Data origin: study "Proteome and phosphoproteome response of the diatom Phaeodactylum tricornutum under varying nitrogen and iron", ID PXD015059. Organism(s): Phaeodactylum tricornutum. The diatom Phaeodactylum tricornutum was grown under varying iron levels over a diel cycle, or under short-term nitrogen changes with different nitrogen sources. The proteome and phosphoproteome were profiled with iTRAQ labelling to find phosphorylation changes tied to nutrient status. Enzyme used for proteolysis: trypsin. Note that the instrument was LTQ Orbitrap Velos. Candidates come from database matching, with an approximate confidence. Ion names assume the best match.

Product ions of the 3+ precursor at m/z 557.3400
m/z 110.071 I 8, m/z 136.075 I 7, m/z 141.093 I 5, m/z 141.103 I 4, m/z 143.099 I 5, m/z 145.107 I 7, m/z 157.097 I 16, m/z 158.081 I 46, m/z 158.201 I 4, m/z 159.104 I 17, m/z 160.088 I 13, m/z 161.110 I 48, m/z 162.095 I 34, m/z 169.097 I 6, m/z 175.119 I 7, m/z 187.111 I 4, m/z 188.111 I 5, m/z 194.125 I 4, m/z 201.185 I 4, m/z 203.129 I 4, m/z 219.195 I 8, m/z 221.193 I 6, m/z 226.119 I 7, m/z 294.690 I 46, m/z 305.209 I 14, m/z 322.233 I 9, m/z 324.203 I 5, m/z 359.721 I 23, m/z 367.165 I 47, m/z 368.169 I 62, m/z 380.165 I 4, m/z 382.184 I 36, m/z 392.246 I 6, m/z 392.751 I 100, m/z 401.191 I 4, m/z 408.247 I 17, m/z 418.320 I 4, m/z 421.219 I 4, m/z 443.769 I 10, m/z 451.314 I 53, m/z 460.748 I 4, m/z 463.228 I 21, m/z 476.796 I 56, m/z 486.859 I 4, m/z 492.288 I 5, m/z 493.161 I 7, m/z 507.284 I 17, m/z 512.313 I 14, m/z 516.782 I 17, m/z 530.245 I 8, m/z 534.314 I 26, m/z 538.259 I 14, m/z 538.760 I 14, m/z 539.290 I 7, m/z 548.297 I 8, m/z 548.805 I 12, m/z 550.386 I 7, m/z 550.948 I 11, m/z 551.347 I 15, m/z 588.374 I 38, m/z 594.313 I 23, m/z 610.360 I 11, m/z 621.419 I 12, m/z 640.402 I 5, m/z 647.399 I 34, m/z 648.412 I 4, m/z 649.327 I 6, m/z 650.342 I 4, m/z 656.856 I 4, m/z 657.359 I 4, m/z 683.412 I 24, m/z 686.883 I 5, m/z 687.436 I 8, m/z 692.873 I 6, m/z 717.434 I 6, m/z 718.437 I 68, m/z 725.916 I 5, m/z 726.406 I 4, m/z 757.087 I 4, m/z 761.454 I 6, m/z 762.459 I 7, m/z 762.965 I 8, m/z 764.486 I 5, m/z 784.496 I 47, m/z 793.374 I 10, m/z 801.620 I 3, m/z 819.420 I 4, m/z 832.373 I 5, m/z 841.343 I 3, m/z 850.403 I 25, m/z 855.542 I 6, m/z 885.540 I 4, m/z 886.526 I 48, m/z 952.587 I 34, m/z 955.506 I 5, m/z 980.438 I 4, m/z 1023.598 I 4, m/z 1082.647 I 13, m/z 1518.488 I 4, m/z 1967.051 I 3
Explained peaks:
- 451.314: y1 +K(+304.21)
- 588.374: y2 +H
- 294.690: y2++
- 687.436: y3 +V
- 784.496: y4 +P
- 392.751: y4++
- 855.542: y5 +A
- 952.587: y6 +P
- 476.796: y6++
- 512.313: y7++ +A
- 392.246: b1 +(+304.21)-S
- 534.314: b3 +AA
- 647.399: b4 +I
- 718.437: b5 +A
- 886.526: b7 +PA
- 1082.647: b9 +PV
- 610.360: b10++ +H
- 551.347: parent-H2O+++
- 141.103: int AP-CO
- 169.097: int AP
- 110.071: immonium H
- 305.209: intact tag
Interpretation: (+304.21)-SAAIAPAPVHK(+304.21) (99%)
Molecular formula: C62[13C]14H128N20[15N]2O19; Explained intensity: 44%; Protein: 60S ribosomal protein L13 (PTTT1_LOCUS20560, A0A8J9X4C2); Protein positions: 23-33; Organism: Phaeodactylum tricornutum